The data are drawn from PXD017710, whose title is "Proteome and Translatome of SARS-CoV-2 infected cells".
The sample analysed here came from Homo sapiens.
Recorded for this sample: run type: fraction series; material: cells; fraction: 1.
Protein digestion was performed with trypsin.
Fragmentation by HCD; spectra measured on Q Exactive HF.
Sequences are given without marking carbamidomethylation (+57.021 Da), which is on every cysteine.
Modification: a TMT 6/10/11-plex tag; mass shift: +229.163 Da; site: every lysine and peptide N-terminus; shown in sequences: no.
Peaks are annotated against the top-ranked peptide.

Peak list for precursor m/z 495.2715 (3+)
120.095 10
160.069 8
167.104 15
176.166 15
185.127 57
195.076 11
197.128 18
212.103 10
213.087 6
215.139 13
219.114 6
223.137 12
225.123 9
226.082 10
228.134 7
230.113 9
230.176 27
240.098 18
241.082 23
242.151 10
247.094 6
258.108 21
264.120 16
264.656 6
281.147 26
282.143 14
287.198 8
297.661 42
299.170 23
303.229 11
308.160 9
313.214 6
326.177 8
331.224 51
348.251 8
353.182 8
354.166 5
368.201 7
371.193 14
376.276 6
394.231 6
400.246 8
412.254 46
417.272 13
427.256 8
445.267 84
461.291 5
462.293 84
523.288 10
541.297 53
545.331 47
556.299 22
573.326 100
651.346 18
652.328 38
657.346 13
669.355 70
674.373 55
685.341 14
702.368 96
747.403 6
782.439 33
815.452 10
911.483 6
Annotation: 376.276 (y1 +K); 911.483 (y6); 331.224 (b1 +T); 445.267 (b2 +N); 573.326 (b3 +Q); 427.256 (b2-H2O); 556.299 (b3-NH3); 303.229 (a1); 417.272 (a2); 545.331 (a3)
Proposed sequence: TNQVMSSMK (prob. 0.75)